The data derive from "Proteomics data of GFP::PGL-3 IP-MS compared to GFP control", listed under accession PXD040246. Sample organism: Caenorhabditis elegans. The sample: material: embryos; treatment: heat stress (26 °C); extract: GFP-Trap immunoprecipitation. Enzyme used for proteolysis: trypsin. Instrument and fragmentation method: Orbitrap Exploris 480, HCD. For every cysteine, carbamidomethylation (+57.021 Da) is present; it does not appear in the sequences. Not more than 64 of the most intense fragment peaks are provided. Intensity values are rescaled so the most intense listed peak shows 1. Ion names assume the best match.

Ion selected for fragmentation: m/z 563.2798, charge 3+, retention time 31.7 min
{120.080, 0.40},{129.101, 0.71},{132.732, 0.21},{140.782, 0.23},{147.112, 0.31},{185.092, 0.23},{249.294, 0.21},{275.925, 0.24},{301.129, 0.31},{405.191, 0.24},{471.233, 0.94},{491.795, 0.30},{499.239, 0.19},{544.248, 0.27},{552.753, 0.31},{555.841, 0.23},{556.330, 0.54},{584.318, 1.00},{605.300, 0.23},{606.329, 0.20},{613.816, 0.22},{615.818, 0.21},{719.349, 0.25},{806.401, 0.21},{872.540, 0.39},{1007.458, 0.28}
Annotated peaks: y1 +K 147.112, y3 +EE 405.191, y5 +SL 605.300, y6 +N 719.349, y7 +S 806.401, y9 +SN 1007.458, y10++ +P 552.753, b2 +HY 301.129, b4 +GL 471.233, b5 +L 584.318, y1-H2O 129.101, y10-NH3++ 544.248, int. PS 185.092
Matches: {"HYGLLPSNSNSLEEK": "almost certain, 99%"}
Modifications: none
Molecular formula: C73H114N20O26
Precursor mass error: -2.2 ppm
Explained intensity: 60%
Bonds covered: 9 of 14